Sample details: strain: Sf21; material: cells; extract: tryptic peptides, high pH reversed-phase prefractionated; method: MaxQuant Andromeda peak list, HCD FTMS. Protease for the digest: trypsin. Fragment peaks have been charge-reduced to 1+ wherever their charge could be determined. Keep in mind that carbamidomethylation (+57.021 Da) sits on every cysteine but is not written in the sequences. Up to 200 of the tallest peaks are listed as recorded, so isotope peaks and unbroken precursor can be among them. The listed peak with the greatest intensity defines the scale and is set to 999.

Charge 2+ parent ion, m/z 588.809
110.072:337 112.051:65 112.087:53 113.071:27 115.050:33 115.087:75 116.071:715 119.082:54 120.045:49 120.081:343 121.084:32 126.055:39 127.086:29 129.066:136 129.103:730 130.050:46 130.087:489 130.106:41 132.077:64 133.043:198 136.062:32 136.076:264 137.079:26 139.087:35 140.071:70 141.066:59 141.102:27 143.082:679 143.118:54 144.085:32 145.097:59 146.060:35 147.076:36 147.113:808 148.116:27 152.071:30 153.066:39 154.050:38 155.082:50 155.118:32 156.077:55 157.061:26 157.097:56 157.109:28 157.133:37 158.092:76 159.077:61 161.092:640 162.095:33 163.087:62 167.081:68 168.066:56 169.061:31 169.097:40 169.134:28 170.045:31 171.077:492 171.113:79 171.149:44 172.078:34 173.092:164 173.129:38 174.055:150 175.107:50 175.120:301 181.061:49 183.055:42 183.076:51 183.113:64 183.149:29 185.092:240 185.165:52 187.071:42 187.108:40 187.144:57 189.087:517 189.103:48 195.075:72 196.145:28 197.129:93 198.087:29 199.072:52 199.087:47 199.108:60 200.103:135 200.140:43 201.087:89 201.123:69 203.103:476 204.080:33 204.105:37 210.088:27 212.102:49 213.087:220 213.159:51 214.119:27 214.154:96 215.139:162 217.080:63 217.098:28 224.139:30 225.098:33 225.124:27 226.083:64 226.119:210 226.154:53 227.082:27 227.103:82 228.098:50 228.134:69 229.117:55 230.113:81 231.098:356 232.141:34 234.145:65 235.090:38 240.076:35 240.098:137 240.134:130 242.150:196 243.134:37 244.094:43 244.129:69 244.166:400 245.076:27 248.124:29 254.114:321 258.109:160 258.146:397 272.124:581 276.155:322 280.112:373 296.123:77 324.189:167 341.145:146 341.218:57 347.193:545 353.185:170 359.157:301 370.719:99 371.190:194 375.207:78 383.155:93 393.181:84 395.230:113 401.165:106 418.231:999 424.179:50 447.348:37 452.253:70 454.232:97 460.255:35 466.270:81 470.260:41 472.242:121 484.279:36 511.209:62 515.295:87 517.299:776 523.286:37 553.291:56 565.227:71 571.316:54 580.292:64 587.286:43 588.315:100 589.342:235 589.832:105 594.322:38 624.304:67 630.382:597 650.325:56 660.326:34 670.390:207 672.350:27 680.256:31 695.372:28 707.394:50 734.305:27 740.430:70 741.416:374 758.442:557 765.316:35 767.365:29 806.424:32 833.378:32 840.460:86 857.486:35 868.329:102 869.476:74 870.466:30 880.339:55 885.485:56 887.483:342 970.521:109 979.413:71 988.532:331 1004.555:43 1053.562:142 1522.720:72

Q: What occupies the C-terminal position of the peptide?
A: Residue: lysine (K).

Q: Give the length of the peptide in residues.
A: It has 11 residues.

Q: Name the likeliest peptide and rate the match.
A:
- STTEQIVAAEK - almost certain

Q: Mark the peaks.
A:
147.113	y1
276.155	y2
347.193	y3
418.231	y4
517.299	y5
630.382	y6
758.442	y7
887.483	y8
988.532	y9
189.087	b2
660.326	b6
129.103	y1-18
130.087	y1-17
258.146	y2-18
740.430	y7-18
741.416	y7-17
370.719	y7-18^2
869.476	y8-18
970.521	y9-18
171.077	b2-18
272.124	b3-18
401.165	b4-18
161.092	a2
580.292	parent-17^2
115.087	int(AA-28)
143.082	int(AA)
143.118	int(VA-28)
171.113	int(VA)
173.092	int(AE-28)
175.107	int(TT-28)
183.076	int(AE-18)
185.092	int(TT-18)
185.165	int(IV-28)
201.087	int(AE)
203.103	int(TT)
213.087	int(TE-18)
213.159	int(IV)
214.154	int(QI-28)
230.113	int(EQ-28)
231.098	int(TE)
240.098	int(EQ-18)
242.150	int(QI)
258.109	int(EQ)
341.145	int(TEQ-18)
341.218	int(QIV)
353.185	int(EQI-18)
359.157	int(TEQ)
371.190	int(EQI)
470.260	int(EQIV)
472.242	int(TEQI)
130.106	y1-18 13C
144.085	int(AA) 13C
148.116	y1 13C
162.095	a2 13C
172.078	b2-18 13C
204.105	int(TT) 13C

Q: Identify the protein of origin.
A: SFRICE_012546 (SFRICE_012546, A0A2H1W8C4, Spodoptera frugiperda), residues 154 to 164; it is shared, with other genes numbering 2.

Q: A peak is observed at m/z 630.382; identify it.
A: Peak at m/z 630.382, assigned y6: the last 6 residues (IVAAEK), charge 1+.

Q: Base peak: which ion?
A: The ion at m/z 418.231 is y4, corresponding to the last 4 residues (AAEK), charge 1+.

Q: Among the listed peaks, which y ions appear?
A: y1, y2, y3, y4, y5, y6, y7, y8 and y9.